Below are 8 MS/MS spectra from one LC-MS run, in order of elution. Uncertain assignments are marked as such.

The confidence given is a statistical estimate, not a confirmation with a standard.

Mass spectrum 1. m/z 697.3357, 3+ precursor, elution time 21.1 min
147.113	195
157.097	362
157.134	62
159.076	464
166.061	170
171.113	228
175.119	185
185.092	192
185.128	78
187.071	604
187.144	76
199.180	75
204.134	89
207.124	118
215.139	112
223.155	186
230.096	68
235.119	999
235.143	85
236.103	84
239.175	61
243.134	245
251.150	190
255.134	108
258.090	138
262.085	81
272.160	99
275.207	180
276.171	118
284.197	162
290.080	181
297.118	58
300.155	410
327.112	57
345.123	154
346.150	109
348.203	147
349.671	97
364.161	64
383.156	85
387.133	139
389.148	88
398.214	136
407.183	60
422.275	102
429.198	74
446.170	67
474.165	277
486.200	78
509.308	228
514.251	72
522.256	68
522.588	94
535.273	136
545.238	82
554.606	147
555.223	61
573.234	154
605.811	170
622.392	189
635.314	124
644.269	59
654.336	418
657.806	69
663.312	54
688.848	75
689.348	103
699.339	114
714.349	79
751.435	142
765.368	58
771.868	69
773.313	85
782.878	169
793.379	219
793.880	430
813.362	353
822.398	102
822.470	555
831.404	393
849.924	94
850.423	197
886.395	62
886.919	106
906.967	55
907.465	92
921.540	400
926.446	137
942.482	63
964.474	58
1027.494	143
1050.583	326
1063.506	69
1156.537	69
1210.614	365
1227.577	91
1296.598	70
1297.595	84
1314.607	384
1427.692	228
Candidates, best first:
#1 DALEPHISAETLDYHH[+57.0215]GK (confidence 0.70)
Labelled peaks:
mz,ion
147.11,y1
204.13,y2
398.21,y3
535.27,y4
349.67,y5²⁺
813.36,y6
407.18,y6²⁺
926.45,y7
1027.49,y8
514.25,y8²⁺
1156.54,y9
1227.58,y10
1314.61,y11
657.81,y11²⁺
1427.69,y12
714.35,y12²⁺
782.88,y13²⁺
831.40,y14²⁺
187.07,b2
300.16,b3
429.20,b4
663.31,b6
1063.51,b10
1296.60,y11-H2O
822.40,y14-H2O²⁺
886.92,y15-H2O²⁺
159.08,a2
272.16,a3
635.31,a6
346.15,int. EPH-H2O
348.20,int. PHI
364.16,int. EPH
1297.60,y11-H2O+i

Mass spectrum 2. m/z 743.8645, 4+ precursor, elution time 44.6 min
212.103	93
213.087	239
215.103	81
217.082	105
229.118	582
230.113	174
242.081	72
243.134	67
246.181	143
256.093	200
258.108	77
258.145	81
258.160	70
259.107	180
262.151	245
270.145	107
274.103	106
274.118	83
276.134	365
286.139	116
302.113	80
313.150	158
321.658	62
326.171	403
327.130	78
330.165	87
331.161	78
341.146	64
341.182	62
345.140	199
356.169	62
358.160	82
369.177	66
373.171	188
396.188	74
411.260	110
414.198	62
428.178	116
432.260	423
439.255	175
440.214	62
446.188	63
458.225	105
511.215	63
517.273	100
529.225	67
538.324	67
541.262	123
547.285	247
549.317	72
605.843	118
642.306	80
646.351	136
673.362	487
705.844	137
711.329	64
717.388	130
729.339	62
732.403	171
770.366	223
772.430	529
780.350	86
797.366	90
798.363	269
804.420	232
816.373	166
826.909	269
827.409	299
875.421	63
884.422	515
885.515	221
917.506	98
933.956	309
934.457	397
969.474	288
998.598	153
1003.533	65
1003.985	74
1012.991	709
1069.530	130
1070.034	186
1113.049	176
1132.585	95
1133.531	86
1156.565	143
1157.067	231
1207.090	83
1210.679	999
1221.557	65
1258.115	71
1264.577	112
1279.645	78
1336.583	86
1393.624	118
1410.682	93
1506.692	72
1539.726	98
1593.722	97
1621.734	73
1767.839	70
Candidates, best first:
#1 IDTGATTSSISAVDIEMFERDGKDWVK picked at isotope +1 (confidence 0.99)
Theoretical neutral mass: 2970.4281 Da
Stretches of unproven order: I1-D2, G4-A5, F18-E19, R20-D21, G22-K23, V26-K27
Labelled peaks:
mz,ion
246.18,y2
432.26,y3
547.29,y4
732.40,y6
1003.53,y8
1279.65,y10
1410.68,y11
705.84,y11²⁺
1539.73,y12
770.37,y12²⁺
826.91,y13²⁺
1767.84,y14
884.42,y14²⁺
933.96,y15²⁺
969.47,y16²⁺
1012.99,y17²⁺
1069.53,y18²⁺
1113.05,y19²⁺
1156.57,y20²⁺
1207.09,y21²⁺
229.12,b2
330.17,b3
458.23,b5
875.42,y14-H2O²⁺
1003.99,y17-H2O²⁺
369.18,b4-H2O
440.21,b5-H2O
541.26,b6-H2O
642.31,b7-H2O
729.34,b8-H2O
816.37,b9-H2O
212.10,int. TGA-H2O
230.11,int. TGA
256.09,int. DTG-H2O
258.15,int. SAV
274.10,int. DTG
286.14,int. AVD
331.16,int. TGAT
345.14,int. DTGA
358.16,int. DIE
373.17,int. SAVD
827.41,y13²⁺+i
934.46,y15²⁺+i
1070.03,y18²⁺+i
1157.07,y20²⁺+i

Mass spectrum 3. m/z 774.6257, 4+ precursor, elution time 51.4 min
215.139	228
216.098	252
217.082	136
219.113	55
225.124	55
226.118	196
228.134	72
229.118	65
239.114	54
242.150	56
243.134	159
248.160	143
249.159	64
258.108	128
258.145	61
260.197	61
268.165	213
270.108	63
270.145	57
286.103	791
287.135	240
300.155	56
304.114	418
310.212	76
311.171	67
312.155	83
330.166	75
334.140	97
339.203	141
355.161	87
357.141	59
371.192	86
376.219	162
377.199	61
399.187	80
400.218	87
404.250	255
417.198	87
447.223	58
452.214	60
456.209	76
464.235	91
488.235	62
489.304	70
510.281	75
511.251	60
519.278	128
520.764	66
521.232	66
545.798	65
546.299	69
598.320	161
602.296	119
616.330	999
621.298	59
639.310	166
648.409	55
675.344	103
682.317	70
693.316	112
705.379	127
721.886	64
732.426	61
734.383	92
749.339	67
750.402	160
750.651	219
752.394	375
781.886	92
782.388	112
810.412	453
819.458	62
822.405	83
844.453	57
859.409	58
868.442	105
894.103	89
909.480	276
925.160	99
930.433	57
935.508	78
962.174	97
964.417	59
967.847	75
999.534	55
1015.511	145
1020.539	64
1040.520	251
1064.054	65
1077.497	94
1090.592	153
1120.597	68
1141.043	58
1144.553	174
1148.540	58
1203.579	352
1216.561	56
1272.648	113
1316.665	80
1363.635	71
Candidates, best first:
#1 SSELSQALC[+57.0215]DNKIDAFIYMVGHPN[+0.9840]GSIK (confidence 0.90)
Theoretical neutral mass: 3094.4740 Da
Stretches of unproven order: S1-E3, S5-F16, G25-S26, I27-K28
Labelled peaks:
mz,ion
260.20,y2
404.25,y4
519.28,y5
616.33,y6
377.20,y7²⁺
810.41,y8
909.48,y9
1040.52,y10
520.76,y10²⁺
1203.58,y11
602.30,y11²⁺
1316.67,y12
304.11,b3
417.20,b4
598.32,y6-H2O
300.16,y6-NH3²⁺
286.10,b3-H2O
399.19,b4-H2O
258.15,int. GSI
270.11,int. PN[+0.9840]G
287.14,int. SQA
312.16,int. SEL-H2O
330.17,int. SEL
334.14,int. DAF
357.14,int. PN[+0.9840]GS
400.22,int. LSQA
447.22,int. IDAF

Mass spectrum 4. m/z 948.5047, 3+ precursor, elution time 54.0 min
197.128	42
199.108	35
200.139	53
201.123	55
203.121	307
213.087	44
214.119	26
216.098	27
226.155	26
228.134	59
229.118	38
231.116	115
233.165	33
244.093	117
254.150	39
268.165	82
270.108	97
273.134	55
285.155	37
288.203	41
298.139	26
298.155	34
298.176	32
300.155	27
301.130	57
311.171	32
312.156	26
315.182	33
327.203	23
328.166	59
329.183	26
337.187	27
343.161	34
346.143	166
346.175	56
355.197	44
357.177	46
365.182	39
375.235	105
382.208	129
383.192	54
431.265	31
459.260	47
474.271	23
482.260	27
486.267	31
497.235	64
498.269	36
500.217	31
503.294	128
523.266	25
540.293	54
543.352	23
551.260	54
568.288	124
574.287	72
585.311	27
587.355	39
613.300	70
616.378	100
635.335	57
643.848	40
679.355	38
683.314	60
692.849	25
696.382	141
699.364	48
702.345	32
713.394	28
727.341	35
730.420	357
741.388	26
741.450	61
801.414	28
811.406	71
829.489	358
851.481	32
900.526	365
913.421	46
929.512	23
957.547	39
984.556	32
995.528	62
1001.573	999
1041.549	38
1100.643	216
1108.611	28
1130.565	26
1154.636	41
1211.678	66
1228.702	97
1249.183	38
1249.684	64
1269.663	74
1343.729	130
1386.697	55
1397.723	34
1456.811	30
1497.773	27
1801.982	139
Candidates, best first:
#1 MVDPGLNWKPTFIDQVTAVNIQSIR picked at isotope +1 (confidence 0.99)
Theoretical neutral mass: 2841.4847 Da
Stretches of unproven order: M1-V2, P4-G5, P10-F12, I24-R25
Labelled peaks:
mz,ion
288.20,y2
375.24,y3
503.29,y4
616.38,y5
730.42,y6
829.49,y7
900.53,y8
1001.57,y9
1100.64,y10
1228.70,y11
1343.73,y12
1456.81,y13
1801.98,y16
1249.18,y22²⁺
231.12,b2
346.14,b3
500.22,b5
613.30,b6
727.34,b7
913.42,b8
1386.70,b12
486.27,y4-NH3
713.39,y6-NH3
984.56,y9-NH3
1211.68,y11-NH3
741.39,b13-H2O²⁺
203.12,a2
585.31,a6
199.11,int. PT
200.14,int. LN-CO
201.12,int. VT
213.09,int. DP
214.12,int. VN
216.10,int. QS
226.16,int. KP
228.13,int. LN
229.12,int. ID
244.09,int. DQ
268.17,int. PGL
270.11,int. DPG
273.13,int. NW-CO
285.16,int. GLN
301.13,int. NW
311.17,int. QVT-H2O
312.16,int. VDP
315.18,int. WK
327.20,int. KPT
328.17,int. PTF-H2O
329.18,int. QVT
343.16,int. DQV
346.18,int. PTF
357.18,int. IDQ
382.21,int. PGLN
383.19,int. DPGL
459.26,int. PTFI
474.27,int. KPTF
568.29,int. PGLNW
574.29,int. PTFID
696.38,int. PGLNWK
702.35,int. PTFIDQ
1249.68,y22²⁺+i

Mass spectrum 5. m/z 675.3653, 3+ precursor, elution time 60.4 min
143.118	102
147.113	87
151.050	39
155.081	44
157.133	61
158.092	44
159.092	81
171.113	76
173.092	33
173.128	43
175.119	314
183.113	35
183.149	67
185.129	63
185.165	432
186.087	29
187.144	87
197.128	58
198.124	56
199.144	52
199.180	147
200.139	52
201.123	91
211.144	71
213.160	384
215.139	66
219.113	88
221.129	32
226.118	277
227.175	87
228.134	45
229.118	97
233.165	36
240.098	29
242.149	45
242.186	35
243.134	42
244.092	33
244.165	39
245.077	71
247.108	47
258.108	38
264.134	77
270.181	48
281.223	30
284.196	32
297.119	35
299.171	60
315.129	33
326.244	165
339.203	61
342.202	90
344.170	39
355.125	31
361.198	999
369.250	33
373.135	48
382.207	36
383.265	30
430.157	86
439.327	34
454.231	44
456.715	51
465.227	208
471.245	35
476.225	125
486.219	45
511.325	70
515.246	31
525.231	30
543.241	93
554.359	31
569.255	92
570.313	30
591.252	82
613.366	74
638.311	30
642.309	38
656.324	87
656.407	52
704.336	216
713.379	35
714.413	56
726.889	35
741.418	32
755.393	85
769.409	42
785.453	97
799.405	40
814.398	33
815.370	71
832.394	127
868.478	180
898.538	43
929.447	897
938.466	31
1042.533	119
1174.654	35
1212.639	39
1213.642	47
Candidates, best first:
#1 VIIIDEQGILPQLDDWR picked at isotope +1 (confidence 0.98)
Theoretical neutral mass: 2022.0786 Da
Stretches of unproven order: V1-I2, E6-Q7
Labelled peaks:
mz,ion
175.12,y1
361.20,y2
476.23,y3
591.25,y4
704.34,y5
832.39,y6
929.45,y7
465.23,y7²⁺
1042.53,y8
1212.64,y10
213.16,b2
326.24,b3
439.33,b4
554.36,b5
868.48,b8
158.09,y1-NH3
344.17,y2-NH3
815.37,y6-NH3
456.72,y7-NH3²⁺
185.17,a2
143.12,int. GI-CO
171.11,int. GI
183.15,int. LP-CO
186.09,int. QG
198.12,int. PQ-CO
199.18,int. II-CO
201.12,int. ID-CO
211.14,int. LP
226.12,int. PQ
227.18,int. II
229.12,int. ID
240.10,int. EQ-H2O
242.15,int. QL
245.08,int. DE
258.11,int. EQ
284.20,int. GIL
297.12,int. EQG-H2O
299.17,int. QGI
315.13,int. EQG
339.20,int. LPQ
342.20,int. IID
355.13,int. DEQ-H2O
373.14,int. DEQ
430.16,int. DEQG
454.23,int. PQLD
471.25,int. IIDE
486.22,int. IDEQ
569.26,int. PQLDD
159.09,Imm-W
1213.64,y10+i

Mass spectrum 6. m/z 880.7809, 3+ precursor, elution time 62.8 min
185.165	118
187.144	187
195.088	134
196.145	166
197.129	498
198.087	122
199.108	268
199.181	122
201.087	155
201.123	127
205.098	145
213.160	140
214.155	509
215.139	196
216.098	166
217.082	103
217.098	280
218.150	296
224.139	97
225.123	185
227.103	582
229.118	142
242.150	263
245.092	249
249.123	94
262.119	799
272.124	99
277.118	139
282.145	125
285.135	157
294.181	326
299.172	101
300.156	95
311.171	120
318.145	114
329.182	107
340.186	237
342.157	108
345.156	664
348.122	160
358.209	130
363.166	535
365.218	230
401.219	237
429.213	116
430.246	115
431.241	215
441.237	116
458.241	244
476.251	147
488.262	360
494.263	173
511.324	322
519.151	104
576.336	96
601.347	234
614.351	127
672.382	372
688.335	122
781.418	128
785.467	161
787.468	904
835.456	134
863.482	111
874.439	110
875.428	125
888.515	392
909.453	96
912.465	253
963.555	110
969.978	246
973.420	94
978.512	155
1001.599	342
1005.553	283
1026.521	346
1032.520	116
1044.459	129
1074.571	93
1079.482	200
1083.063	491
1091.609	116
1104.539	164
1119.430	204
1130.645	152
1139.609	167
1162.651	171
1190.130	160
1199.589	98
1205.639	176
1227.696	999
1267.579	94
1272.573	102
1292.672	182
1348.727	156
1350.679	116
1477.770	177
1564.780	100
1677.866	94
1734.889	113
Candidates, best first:
#1 QLGFESEAEAVEWAQKELVEFAK picked at isotope +2 (confidence 0.90)
Theoretical neutral mass: 2637.2962 Da
Stretches of unproven order: Q1-L2, F4-E5, S6-V11, E17-V19, A22-K23
Labelled peaks:
mz,ion
218.15,y2
365.22,y3
494.26,y4
835.46,y7
963.56,y8
1091.61,y9
1162.65,y10
1348.73,y11
1477.77,y12
1032.52,y18²⁺
242.15,b2
299.17,b3
201.12,y2-NH3
476.25,y4-H2O
224.14,b2-H2O
225.12,b2-NH3
282.15,b3-NH3
429.21,b4-NH3
973.42,b9-H2O
1044.46,b10-H2O
1272.57,b12-H2O
214.16,a2
874.44,precursor-NH3³⁺

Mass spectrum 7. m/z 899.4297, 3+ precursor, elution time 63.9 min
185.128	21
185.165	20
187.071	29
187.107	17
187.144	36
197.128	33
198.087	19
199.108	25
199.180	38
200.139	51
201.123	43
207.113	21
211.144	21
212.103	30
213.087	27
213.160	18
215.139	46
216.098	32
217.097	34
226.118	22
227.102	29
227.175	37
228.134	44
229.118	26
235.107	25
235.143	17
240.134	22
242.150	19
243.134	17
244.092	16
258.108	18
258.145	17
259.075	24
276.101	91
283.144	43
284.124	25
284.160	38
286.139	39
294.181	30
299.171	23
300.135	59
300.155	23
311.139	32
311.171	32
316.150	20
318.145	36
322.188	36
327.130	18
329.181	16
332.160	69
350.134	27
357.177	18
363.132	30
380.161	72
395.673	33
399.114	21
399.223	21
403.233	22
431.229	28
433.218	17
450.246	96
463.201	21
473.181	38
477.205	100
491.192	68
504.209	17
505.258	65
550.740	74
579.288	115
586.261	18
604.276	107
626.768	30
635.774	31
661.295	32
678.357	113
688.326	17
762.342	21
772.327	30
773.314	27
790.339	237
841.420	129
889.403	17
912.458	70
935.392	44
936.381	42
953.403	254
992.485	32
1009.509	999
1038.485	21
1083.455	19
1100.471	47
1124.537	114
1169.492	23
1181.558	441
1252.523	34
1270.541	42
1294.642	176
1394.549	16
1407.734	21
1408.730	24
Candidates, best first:
#1 M[+15.9949]QSQLGEYFSTLLGDPAYVEQFR picked at isotope +1 (confidence 0.99)
Theoretical neutral mass: 2694.2636 Da
Stretches of unproven order: M1-Q2, S10-T11, F22-R23
Labelled peaks:
mz,ion
322.19,y2
450.25,y3
579.29,y4
678.36,y5
841.42,y6
912.46,y7
1009.51,y8
505.26,y8²⁺
1124.54,y9
1181.56,y10
1294.64,y11
1407.73,y12
276.10,b2
363.13,b3
491.19,b4
604.28,b5
661.30,b6
790.34,b7
953.40,b8
1100.47,b9
433.22,y3-NH3
992.49,y8-NH3
212.10,b2-CH4SO
259.08,b2-NH3
473.18,b4-H2O
586.26,b5-H2O
772.33,b7-H2O
773.31,b7-NH3
889.40,b8-CH4SO
935.39,b8-H2O
936.38,b8-NH3
1169.49,b10-H2O
1270.54,b11-H2O
762.34,a7
187.07,int. GE
187.14,int. TL-CO
197.13,int. TL-H2O
198.09,int. QS-H2O
199.18,int. LL-CO
201.12,int. VE-CO
207.11,int. FS-CO
213.09,int. DP
215.14,int. TL
216.10,int. QS
217.10,int. FS-H2O
227.18,int. LL
229.12,int. VE
235.11,int. FS
242.15,int. QL
258.11,int. EQ
283.14,int. YF-CO
284.12,int. DPA
286.14,int. LGD
299.17,int. QLG
300.16,int. LGE
311.14,int. YF
311.17,int. SQL-H2O
329.18,int. SQL
332.16,int. PAY
350.13,int. GEY
357.18,int. VEQ
399.22,int. LLGD
431.23,int. PAYV
688.33,int. PAYVEQ
1408.73,y12+i

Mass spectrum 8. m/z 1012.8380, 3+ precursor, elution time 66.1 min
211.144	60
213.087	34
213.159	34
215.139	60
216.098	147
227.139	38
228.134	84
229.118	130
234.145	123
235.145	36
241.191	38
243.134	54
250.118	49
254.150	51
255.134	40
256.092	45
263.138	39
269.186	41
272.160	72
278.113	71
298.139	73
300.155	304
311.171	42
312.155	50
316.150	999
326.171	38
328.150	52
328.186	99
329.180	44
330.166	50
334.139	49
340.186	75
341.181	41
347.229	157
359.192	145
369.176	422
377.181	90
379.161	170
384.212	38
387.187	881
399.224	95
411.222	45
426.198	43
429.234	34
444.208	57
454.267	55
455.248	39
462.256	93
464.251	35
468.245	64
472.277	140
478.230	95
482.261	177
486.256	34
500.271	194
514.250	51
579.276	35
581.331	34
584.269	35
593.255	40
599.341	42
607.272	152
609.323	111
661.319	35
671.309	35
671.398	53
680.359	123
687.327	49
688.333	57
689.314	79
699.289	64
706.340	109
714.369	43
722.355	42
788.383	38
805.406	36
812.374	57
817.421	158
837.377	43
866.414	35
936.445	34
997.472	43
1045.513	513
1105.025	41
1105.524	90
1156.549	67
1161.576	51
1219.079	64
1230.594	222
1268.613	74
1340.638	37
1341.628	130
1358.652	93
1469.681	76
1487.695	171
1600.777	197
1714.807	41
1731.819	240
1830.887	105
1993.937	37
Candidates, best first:
#1 SIDAIVDITNYVMLEQGQPMHAFDLSK picked at isotope +1 (confidence 0.99)
Theoretical neutral mass: 3034.4780 Da
Stretches of unproven order: S1-D3, T9-N10, G17-Q18, P19-M20, S26-K27
Labelled peaks:
mz,ion
234.15,y2
347.23,y3
462.26,y4
609.32,y5
680.36,y6
817.42,y7
1045.51,y9
1230.59,y11
1358.65,y12
1487.70,y13
1600.78,y14
1731.82,y15
866.41,y15²⁺
1830.89,y16
1993.94,y17
997.47,y17²⁺
1105.03,y19²⁺
1161.58,y20²⁺
1219.08,y21²⁺
1268.61,y22²⁺
316.15,b3
387.19,b4
500.27,b5
599.34,b6
714.37,b7
514.25,y9-H2O²⁺
1156.55,y10-NH3
1340.64,y12-H2O
1341.63,y12-NH3
1469.68,y13-H2O
1714.81,y15-NH3
298.14,b3-H2O
369.18,b4-H2O
482.26,b5-H2O
581.33,b6-H2O
359.19,a4
472.28,a5
213.16,int. IV
215.14,int. IT
216.10,int. TN
229.12,int. ID
235.15,int. YV-CO
243.13,int. LE
250.12,int. NY-CO
263.14,int. YV
278.11,int. NY
300.16,int. IDA
311.17,int. ITN-H2O
312.16,int. DIT-H2O
328.19,int. IVD
329.18,int. ITN
330.17,int. DIT
334.14,int. AFD
377.18,int. NYV
379.16,int. TNY
399.22,int. DAIV
429.23,int. VDIT
444.21,int. DITN
478.23,int. TNYV
584.27,int. PMHAF
699.29,int. PMHAFD
1105.52,y19²⁺+i

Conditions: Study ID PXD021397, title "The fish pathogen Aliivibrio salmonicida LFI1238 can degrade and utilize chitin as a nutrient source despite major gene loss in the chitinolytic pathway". Sample organism: Aliivibrio salmonicida LFI1238. The protease here was trypsin. Instrument used: Q Exactive. Fragmentation used: HCD.